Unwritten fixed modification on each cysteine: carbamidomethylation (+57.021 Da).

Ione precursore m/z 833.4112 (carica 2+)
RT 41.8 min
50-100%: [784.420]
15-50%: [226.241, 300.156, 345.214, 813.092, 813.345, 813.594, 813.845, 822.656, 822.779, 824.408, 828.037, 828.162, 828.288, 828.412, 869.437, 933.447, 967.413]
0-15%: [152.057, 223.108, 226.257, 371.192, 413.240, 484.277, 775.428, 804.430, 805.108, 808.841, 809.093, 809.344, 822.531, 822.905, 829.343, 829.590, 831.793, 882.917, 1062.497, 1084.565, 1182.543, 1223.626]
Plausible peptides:
1. ALDLASKPEGTGT(+79.97)PTK | 70%
2. ALDLASKPEGT(+79.97)GTPTK | 20%
Explained peaks for the leading candidate:
- 300.16: b3+
- 345.21: y3+
- 413.24: b4+
- 484.28: b5+
- 784.42: p-H3PO4++
- 824.41: p-H2O++
- 869.44: y9-H3PO4+
- 967.41: y9+
- 1084.57: y11-H3PO4+
- 1182.54: y11+
- 1223.63: b13-H3PO4+

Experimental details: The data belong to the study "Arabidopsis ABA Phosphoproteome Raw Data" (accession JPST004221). The biological source of the sample is Arabidopsis thaliana. Proteolysis: trypsin. For these measurements the instrument was Q Exactive and fragmentation was done by HCD.